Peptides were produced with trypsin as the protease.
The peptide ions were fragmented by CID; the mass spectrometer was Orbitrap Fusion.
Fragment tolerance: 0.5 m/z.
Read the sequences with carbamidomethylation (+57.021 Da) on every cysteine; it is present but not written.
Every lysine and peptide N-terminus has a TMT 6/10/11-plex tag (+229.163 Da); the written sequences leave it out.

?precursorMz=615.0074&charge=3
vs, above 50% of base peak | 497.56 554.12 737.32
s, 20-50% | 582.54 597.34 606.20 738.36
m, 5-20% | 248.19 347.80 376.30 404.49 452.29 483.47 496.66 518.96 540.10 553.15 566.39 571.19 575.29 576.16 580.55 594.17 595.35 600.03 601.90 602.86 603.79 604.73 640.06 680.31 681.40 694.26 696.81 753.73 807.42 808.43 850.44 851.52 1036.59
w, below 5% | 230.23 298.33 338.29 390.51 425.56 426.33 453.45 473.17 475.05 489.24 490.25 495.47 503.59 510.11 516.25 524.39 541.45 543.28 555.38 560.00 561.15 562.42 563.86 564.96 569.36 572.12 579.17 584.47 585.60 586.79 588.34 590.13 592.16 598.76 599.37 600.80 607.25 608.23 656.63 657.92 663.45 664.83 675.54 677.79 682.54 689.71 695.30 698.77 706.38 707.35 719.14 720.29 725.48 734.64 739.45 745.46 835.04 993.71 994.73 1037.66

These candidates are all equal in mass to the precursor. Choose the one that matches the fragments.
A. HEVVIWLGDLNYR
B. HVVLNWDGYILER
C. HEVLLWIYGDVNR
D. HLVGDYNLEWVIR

(A)
The b and y ion matches total 26 for A, 6 for B, 8 for C and 6 for D.

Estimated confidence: very high
Assignments:
m/z 404.49: b5^2+
m/z 452.29: y3
m/z 453.45: y3 13C
m/z 497.56: b6^2+
m/z 518.96: y8^2+
m/z 554.12: b7^2+
m/z 575.29: y9^2+
m/z 582.54: b8^2+
m/z 640.06: b9^2+
m/z 680.31: y5
m/z 694.26: b4
m/z 695.30: b4 13C
m/z 696.81: b10^2+
m/z 737.32: y6
m/z 738.36: y6 13C
m/z 807.42: b5
m/z 808.43: b5 13C
m/z 850.44: y7
m/z 851.52: y7 13C
m/z 1036.59: y8
m/z 1037.66: y8 13C